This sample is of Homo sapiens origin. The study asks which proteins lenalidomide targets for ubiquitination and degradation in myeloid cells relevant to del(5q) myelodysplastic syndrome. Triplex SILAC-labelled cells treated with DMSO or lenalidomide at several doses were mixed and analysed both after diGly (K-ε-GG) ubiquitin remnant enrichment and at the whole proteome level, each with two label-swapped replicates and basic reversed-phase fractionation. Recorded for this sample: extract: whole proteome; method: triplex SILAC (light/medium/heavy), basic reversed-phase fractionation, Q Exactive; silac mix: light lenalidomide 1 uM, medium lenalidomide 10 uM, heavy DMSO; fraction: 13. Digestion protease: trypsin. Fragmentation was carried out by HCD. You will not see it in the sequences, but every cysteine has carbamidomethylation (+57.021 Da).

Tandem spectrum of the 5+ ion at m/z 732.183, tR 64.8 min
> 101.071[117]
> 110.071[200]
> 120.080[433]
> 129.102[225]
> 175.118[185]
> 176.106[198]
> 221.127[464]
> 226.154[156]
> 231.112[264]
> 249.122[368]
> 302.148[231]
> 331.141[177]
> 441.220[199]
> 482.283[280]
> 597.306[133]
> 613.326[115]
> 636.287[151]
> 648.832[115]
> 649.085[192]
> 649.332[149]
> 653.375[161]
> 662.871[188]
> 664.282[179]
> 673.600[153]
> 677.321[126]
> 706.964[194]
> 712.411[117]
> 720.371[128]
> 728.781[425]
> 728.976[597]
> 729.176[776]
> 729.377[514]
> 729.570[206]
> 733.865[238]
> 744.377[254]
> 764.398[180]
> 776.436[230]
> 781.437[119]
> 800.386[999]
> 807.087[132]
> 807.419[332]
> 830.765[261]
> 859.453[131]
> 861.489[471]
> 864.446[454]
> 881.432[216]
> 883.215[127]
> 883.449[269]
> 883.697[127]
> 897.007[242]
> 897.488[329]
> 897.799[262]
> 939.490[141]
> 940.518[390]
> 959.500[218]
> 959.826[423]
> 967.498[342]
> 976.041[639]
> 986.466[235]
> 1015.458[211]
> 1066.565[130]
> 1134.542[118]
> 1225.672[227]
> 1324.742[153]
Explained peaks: 729.176 is precursor-NH3^5 M+2, 728.976 is precursor-NH3^5 M+1, 729.377 is precursor-NH3^5 M+3, 864.446 is y_22+++, 120.080 is immonium F, 728.781 is precursor-NH3^5, 967.498 is b_8+, 807.419 is y_20+++ M+1, 482.283 is y_4+, 830.765 is y_21+++, 744.377 is y_6+, 733.865 is y_12++, 881.432 is y_7+, 110.071 is immonium H, 441.220 is y_7++, 175.118 is y_1+, 764.398 is y_19+++, 653.375 is b_5+, 226.154 is b_2+, 597.306 is y_5+, 807.087 is y_20+++, 1066.565 is b_9+, 781.437 is b_6+, 101.071 is immonium Q
Proposed peptide: KPWQLQGEVTAQKRPENSLLEETLHFDHAVR [confident]
Modifications: none
Matched intensity: 41%
Backbone bonds with an ion: 14 of 30
Protein match: U3 small nucleolar ribonucleoprotein protein MPP10 (MPHOSPH10, O00566)
Taxon: Homo sapiens